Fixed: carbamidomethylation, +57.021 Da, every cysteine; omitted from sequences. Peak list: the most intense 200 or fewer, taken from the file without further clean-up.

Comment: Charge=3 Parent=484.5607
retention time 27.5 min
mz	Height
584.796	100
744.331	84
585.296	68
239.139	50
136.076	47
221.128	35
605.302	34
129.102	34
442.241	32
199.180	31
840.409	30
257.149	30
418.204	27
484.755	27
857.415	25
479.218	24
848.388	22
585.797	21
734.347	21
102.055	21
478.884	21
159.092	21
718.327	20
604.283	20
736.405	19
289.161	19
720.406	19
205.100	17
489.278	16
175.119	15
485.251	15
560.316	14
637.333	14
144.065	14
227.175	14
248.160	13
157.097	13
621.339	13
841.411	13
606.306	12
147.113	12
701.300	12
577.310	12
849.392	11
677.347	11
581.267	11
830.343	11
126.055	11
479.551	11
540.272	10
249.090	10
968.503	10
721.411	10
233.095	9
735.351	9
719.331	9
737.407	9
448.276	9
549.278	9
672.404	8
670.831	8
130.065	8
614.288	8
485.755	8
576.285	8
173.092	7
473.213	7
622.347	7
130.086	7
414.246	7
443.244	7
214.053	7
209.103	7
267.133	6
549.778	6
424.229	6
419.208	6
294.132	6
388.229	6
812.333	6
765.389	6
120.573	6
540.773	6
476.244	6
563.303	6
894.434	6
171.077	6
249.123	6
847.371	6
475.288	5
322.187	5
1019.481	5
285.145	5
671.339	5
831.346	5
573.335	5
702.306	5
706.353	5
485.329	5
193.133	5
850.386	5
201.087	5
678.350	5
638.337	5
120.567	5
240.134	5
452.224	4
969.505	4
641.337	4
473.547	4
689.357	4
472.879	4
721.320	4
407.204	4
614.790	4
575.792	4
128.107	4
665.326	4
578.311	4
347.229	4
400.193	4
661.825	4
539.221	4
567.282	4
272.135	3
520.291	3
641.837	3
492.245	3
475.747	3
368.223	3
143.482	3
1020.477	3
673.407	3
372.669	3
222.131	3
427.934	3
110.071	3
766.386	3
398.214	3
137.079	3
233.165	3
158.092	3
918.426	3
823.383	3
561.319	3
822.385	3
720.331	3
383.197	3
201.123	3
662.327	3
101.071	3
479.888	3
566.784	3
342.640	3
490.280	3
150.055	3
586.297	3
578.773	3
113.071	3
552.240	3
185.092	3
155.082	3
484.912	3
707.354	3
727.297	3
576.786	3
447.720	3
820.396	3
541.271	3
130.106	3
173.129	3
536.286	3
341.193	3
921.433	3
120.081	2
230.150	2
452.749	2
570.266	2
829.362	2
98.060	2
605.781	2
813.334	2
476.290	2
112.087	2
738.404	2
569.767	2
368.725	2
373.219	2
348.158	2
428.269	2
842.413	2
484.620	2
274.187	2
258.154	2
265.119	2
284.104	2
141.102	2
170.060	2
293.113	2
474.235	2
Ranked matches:
* (+26)-RASTYENWENR (confidence 70%)
* anything else (confidence 30%)
Neutral mass: 1450.660 Da
Fragment annotation:
y_1+: 175.119
y_2+: 289.161
y_3+: 418.204
y_4+: 604.283
y_5+: 718.327
y_6+: 847.371
b_3+: 341.193
b_4+: 442.241
b_5+: 605.302
b_6+: 734.347
b_7+: 848.388
y_1-NH3+: 158.092
y_2-NH3+: 272.135
y_3-H2O+: 400.193
y_4-NH3++: 294.132
y_5-NH3+: 701.300
y_6-H2O+: 829.362
y_6-NH3+: 830.343
b_4-H2O+: 424.229
a_4+: 414.246
a_5+: 577.310
a_6+: 706.353
a_7+: 820.396
parent-NH3+++: 478.884
E immonium: 102.055
R-NH3 immonium: 112.087
Y immonium: 136.076
W immonium: 159.092
Y immonium M+1: 137.079
y_3+ M+1: 419.208
b_4+ M+1: 443.244
parent-NH3+++ M+1: 479.218
parent-NH3+++ M+2: 479.551
parent-NH3+++ M+3: 479.888
a_5+ M+1: 578.311
b_5+ M+1: 606.306
y_5-NH3+ M+1: 702.306
a_6+ M+1: 707.354
y_5+ M+1: 719.331
y_5+ M+2: 720.331
b_6+ M+1: 735.351
y_6-NH3+ M+1: 831.346
b_7+ M+1: 849.392

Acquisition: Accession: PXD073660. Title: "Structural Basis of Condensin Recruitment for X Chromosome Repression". Organism(s): Caenorhabditis elegans. Sample details: treatment: BS3 cross-linking; dose: 0.5 mM BS3; extract: in-gel trypsin digest of cross-linked bands. The digest was prepared with trypsin. For these measurements the instrument was Orbitrap Ascend.